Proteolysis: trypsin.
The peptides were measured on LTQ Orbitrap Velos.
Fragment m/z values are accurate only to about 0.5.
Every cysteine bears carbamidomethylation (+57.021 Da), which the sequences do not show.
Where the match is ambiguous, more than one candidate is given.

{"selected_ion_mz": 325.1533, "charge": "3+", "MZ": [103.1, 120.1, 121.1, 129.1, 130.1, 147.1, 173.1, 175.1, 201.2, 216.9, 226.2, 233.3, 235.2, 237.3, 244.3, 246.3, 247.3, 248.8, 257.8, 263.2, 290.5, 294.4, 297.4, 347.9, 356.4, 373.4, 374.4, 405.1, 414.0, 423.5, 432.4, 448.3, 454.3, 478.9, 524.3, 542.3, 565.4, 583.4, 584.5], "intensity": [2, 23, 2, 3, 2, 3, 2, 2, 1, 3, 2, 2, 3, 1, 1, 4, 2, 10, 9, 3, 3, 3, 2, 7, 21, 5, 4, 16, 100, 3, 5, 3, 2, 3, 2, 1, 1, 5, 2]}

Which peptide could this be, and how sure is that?
FDKECFK
Est. probability: 99%

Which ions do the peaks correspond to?
147.1 [y1], 454.3 [y3], 583.4 [y4], 356.4 [y5^2], 414.0 [y6^2], 263.2 [b2], 235.2 [a2], 120.1 [imm(F)], 584.5 [y4 M+1]